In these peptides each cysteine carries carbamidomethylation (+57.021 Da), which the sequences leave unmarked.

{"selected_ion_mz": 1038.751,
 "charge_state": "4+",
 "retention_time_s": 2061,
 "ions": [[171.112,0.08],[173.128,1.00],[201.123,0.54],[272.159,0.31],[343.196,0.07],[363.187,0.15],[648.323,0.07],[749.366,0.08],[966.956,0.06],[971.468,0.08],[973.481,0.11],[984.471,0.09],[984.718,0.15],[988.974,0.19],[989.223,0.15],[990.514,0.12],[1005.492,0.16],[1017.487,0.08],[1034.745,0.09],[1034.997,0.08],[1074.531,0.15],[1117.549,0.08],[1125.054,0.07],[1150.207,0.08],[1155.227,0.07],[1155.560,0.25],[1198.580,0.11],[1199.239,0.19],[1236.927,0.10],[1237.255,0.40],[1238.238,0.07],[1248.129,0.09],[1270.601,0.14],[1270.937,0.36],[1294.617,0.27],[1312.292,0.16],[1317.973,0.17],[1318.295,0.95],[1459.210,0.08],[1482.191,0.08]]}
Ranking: {"TVAATNMNETSSRSHAVFTIVFTQRCHDQLTGLDSEK": 0.90}
Modified residues: only the fixed ones
Formula: C174H279N53O61S2
Calculated monoisotopic mass: 4150.9800 Da
Protein match: Kinesin-like protein KIF1C (KIF1C, O43896)
Position in protein: 204-240
Species: Homo sapiens
Observed mass: 4150.975 Da
Peak annotations: {"a2": 173.128, "b2": 201.123, "b3": 272.159, "b4": 343.196, "y3": 363.187, "y6": 648.323, "y7": 749.366, "y9-NH3": 973.481, "y9": 990.514, "y17(2+)": 1017.487, "y30(3+)": 1155.227, "y30(3+) M+1": 1155.560, "y32(3+)": 1236.927, "y32(3+) M+1": 1237.255, "y33(3+)": 1270.601, "y33(3+) M+1": 1270.937, "y35(3+)": 1317.973}

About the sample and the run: The digestion used trypsin. The instrument used was Orbitrap Fusion.